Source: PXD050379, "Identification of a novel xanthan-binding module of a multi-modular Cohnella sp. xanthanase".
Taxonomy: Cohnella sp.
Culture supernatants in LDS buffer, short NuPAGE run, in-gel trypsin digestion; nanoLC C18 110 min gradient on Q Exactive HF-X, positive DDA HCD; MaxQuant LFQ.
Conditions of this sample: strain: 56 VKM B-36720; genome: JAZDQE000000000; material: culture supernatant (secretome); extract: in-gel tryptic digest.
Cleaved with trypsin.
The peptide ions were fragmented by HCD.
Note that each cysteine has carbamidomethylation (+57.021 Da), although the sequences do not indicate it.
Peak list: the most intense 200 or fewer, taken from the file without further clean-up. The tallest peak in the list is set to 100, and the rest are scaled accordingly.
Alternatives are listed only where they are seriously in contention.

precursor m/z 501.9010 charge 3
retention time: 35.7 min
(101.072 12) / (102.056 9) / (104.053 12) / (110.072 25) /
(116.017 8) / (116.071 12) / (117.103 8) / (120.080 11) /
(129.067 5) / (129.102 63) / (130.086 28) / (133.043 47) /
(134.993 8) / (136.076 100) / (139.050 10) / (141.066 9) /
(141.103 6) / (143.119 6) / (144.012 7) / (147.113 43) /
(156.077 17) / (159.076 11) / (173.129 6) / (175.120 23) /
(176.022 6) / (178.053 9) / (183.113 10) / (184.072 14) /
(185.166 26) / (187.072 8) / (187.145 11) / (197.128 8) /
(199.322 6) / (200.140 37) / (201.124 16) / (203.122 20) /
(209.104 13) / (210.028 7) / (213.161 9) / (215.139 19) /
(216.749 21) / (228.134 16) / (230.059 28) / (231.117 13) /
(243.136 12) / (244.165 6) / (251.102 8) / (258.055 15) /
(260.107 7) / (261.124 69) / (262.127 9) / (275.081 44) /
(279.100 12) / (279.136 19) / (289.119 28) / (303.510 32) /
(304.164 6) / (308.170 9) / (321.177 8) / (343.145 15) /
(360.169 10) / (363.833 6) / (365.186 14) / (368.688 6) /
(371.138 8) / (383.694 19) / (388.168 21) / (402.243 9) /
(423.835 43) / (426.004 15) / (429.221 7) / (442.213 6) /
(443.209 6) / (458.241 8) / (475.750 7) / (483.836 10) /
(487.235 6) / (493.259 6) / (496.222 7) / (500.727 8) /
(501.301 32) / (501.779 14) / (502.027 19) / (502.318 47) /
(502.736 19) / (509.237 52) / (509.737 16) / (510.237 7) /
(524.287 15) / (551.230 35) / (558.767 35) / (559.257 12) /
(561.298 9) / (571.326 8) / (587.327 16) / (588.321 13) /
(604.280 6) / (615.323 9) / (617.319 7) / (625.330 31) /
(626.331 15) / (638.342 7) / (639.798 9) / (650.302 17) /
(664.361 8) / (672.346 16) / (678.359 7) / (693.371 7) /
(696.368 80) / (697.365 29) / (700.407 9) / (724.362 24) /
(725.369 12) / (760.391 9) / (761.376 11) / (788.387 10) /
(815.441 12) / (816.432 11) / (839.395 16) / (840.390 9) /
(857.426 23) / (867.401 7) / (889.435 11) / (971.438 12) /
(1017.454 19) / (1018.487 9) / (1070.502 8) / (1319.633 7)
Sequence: CNIVCGQGHLAM[Oxidation]K
Confidence in the match: 0.99
Modified residues: oxidation on M12 | Error: +1.3 ppm | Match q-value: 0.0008 | Source protein: Cupredoxin domain-containing protein (KB449_06610, A0ABT6TCS5) | Neutral mass: 1502.681 Da
Peak annotations: y1 = 147.113, y3 = 365.186, y5 = 615.323, y5++ = 308.170, y6 = 672.346, y8 = 857.426, y8++ = 429.221, y9 = 1017.454, y9++ = 509.237, y10++ = 558.767, b2 = 275.081, b3 = 388.168, b4 = 487.235, y1-H2O = 129.102, y1-NH3 = 130.086, b2-NH3 = 258.055, b3-NH3 = 371.138, a1 = 133.043, a3 = 360.169, precursor-NH3+++ = 496.222, immonium Q = 101.072, immonium M = 104.053, immonium H = 110.072, y9++ isotope = 509.737, y9++ 2nd isotope = 510.237